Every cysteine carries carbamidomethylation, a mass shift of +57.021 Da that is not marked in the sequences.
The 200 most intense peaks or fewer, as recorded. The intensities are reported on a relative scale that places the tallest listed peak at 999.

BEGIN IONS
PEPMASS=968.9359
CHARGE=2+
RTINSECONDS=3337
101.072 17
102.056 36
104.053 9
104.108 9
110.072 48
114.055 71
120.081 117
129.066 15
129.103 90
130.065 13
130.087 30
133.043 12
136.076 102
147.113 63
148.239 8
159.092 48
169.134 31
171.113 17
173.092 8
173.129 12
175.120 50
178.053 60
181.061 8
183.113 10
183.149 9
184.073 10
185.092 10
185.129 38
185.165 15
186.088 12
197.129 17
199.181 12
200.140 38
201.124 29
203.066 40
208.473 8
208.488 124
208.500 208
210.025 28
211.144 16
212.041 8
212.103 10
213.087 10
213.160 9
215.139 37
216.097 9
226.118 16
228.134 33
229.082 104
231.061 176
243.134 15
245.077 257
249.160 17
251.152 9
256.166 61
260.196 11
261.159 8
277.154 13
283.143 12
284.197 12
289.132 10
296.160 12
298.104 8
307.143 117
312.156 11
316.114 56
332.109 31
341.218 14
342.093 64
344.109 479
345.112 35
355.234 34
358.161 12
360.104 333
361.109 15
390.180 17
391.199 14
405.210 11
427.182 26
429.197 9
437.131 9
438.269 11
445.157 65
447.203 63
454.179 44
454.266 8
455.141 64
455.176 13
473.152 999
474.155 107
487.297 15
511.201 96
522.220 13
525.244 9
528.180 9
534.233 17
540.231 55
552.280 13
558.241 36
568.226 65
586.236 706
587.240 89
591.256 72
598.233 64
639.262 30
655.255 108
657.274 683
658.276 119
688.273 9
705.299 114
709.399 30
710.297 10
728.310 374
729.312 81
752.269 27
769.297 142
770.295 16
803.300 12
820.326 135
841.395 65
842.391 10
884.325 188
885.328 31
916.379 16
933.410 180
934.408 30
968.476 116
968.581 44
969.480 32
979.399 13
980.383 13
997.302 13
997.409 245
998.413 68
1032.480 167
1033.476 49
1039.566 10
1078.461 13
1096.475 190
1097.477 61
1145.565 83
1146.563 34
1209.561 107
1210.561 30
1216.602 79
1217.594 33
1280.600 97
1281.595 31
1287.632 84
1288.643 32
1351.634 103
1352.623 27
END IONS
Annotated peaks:
  147.113 y1 +K
  307.143 y2 +C
  454.179 y3 +M(ox)
  511.201 y4 +G
  598.233 y5 +S
  655.255 y6 +G
  769.297 y7 +N
  884.325 y8 +D
  997.409 y9 +I
  1096.475 y10 +V
  1209.561 y11 +L
  1280.600 y12 +A
  1351.634 y13 +A
  114.055 b1 +(ac)-A
  229.082 b2 +D
  344.109 b3 +D
  473.152 b4 +E
  586.236 b5 +I
  657.274 b6 +A
  728.310 b7 +A
  841.395 b8 +L
  129.103 y1-H2O
  130.087 y1-NH3
  289.132 y2-H2O
  390.180 y3-CH4SO
  447.203 y4-CH4SO
  534.233 y5-CH4SO
  591.256 y6-CH4SO
  705.299 y7-CH4SO
  752.269 y7-NH3
  820.326 y8-CH4SO
  933.410 y9-CH4SO
  979.399 y9-H2O
  980.383 y9-NH3
  1032.480 y10-CH4SO
  1078.461 y10-H2O
  540.231 y10-NH3 2+
  1145.565 y11-CH4SO
  1216.602 y12-CH4SO
  1287.632 y13-CH4SO
  455.141 b4-H2O
  568.226 b5-H2O
  639.262 b6-H2O
  710.297 b7-H2O
  316.114 a3
  445.157 a4
  558.241 a5
  185.129 internal IA
  185.165 internal LV-CO
  203.066 internal DD-CO
  213.160 internal LV
  215.139 internal EI-CO
  231.061 internal DD
  243.134 internal EI
  245.077 internal DE
  256.166 internal IAA
  284.197 internal ALV
  342.093 internal DDE-H2O
  355.234 internal AALV
  358.161 internal DEI
  360.104 internal DDE
  429.197 internal DEIA
  102.056 E immonium
  104.053 M immonium
  133.043 C(cam) immonium
  345.112 b3 M+1
  361.109 internal DDE M+1
  474.155 b4 M+1
  587.240 b5 M+1
  658.276 b6 M+1
  729.312 b7 M+1
  770.295 y7 M+1
  842.391 b8 M+1
  885.328 y8 M+1
  934.408 y9-CH4SO M+1
  998.413 y9 M+1
  1033.476 y10-CH4SO M+1
  1097.477 y10 M+1
  1146.563 y11-CH4SO M+1
  1210.561 y11 M+1
  1281.595 y12 M+1
  1288.643 y13-CH4SO M+1
Top candidate: (ac)-ADDEIAALVIDNGSGM(ox)CK
Estimated confidence: confident
Modifications: acetylation on the N-terminus and oxidation on M16 | Formula: C78H129N21O32S2 | Precursor error: +1.0 ppm | Intensity explained: 83% | Bond coverage: 17 of 17 | Observed mass: 1935.857 Da

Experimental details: The material is from Macrostomum lignano. Sample conditions: strain: DV1; material: tail tissue; extract: deglycosylated. The peptides come from proteins digested with trypsin. The measurements used Q Exactive as the mass spectrometer and HCD for fragmentation.